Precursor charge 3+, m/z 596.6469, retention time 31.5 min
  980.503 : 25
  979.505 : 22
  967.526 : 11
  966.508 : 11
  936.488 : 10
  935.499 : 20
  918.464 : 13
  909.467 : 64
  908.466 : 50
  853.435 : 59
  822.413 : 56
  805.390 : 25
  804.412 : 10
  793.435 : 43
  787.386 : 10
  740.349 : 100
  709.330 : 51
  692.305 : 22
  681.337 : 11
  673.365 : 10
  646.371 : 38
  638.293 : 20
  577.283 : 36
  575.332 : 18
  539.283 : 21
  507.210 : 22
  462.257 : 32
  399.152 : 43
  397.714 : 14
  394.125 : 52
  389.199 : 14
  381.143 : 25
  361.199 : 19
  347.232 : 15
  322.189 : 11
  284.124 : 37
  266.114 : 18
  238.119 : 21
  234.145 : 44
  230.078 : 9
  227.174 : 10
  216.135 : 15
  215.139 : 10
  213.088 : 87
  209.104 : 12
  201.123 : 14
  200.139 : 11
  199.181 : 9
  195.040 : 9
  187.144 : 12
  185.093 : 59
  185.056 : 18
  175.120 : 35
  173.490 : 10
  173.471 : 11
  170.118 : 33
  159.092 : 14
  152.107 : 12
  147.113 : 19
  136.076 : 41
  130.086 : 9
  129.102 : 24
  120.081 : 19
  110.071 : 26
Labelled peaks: y1 at 147.11 | y2 at 234.15 | y3 at 347.23 | y4 at 462.26 | y5 at 577.28 | y6 at 740.35 | y7 at 853.44 | y8 at 966.51 | b2 at 230.08 | b5 at 638.29 | b6 at 709.33 | b7 at 822.41 | b8 at 935.50 | y1-18 at 129.10 | y1-17 at 130.09 | y2-18 at 216.14 | b6-17 at 692.31 | b7-18 at 804.41 | b7-17 at 805.39 | b8-17 at 918.46 | a6 at 681.34 | HAL internal at 322.19 | YDD internal at 394.13 | IYDD internal at 507.21 | imm. H at 110.07 | imm. Y at 136.08
First choice: DNGK(hib)HALIIYDDLSK
Posterior probability: 90%
Could also be: none in contention
Monoisotopic mass: 1786.9101 Da
Mass error: +4.9 ppm
Protein: ATP synthase F(1) complex subunit alpha, mitochondrial (Atp5f1a, Q03265)
Precursor neutral mass: 1786.919 Da
Residues the ladder does not order: D1-N2, G3-H5

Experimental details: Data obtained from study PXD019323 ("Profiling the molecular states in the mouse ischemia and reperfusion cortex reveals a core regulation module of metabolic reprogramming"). Sample origin: Mus musculus. Peptides were produced with trypsin as the protease. MS instrument: Q Exactive Plus | fragmentation: HCD.